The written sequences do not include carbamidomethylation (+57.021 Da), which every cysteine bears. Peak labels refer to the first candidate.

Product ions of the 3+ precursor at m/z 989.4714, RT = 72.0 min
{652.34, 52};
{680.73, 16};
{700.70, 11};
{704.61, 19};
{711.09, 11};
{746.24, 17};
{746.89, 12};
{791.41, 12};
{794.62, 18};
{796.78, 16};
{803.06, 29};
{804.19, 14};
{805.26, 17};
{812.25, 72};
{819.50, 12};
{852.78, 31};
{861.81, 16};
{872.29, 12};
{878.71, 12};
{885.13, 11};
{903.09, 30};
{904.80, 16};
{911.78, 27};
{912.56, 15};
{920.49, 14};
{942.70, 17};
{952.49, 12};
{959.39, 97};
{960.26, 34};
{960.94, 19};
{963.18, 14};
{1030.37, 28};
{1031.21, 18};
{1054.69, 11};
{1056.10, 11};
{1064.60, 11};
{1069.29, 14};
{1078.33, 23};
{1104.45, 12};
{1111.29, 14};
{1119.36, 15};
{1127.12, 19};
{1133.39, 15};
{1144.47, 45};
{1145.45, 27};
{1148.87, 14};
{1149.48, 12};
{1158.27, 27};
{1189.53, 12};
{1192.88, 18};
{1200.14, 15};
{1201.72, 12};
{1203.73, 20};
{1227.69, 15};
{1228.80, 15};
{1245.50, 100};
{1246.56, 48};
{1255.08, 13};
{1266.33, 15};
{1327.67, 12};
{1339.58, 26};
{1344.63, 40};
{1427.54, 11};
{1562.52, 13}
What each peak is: 652.34 y5 | 812.25 y6 +C | 959.39 y7 +F | 1030.37 y8 +A | 1144.47 y9 +N | 1245.50 y10 +T | 1344.63 y11 +V | 791.41 b7 | 1078.33 b20++ | 1158.27 b21++ +C | 1201.72 b22++ +S | 803.06 b15-H2O++ | 903.09 b17-H2O++ | 960.26 y7 iso1 | 1031.21 y8 iso1 | 1246.56 y10 iso1
ID: LTPHIDNLEVANSFAVTNAFCSQFS(+27.99)R
Match confidence: 0.60
Runners-up: LTPHIDNLEVANSFAVTNAFCS(+27.99)QFSR (prob. 0.25); another sequence or form (prob. 0.15)
Observed mass: 2965.392 Da

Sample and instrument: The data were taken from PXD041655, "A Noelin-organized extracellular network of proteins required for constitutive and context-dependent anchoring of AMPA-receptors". Species in the dataset: Mus musculus and Rattus norvegicus. Recorded for this sample: method: Orbitrap Elite, nanoLC-MS/MS, CID top-10, positive; genotype: wild type; treatment: affinity purification with anti-GluA1-4 antibody mix. The digesting enzyme was trypsin. Note that fragmentation was by CID. The fragment scans are low resolution (about ±0.5 m/z).